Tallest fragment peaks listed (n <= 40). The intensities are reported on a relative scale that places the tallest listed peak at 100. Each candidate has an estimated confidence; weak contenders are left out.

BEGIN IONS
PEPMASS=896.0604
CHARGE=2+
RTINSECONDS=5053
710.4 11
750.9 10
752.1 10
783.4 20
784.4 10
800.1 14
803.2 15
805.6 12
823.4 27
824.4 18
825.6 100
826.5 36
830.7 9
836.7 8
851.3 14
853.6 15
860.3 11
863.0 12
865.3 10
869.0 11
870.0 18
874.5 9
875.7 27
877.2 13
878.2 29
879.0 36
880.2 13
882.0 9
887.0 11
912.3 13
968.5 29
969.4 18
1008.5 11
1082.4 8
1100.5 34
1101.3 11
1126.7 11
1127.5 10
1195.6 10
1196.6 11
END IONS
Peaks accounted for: b9 (710.4), y7 (783.4), y7 isotope (784.4), b10 (823.4), b10 isotope (824.4), prec-18^2+ (887.0), y9 (968.5), y9 isotope (969.4), b12 (1008.5), y12 (1195.6)
Leading candidate: VALLGAAGGIGQPLSLLIK
Probability correct: 0.70
Alternative assignments: VAILGAAGGIGQPLSLLIK (confidence 0.20)

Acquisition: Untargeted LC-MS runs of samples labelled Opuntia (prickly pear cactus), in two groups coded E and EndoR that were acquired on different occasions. Proteolysis was carried out with trypsin. The experiment used CID for fragmentation. Low-resolution MS/MS; allow 0.5 m/z on fragment masses.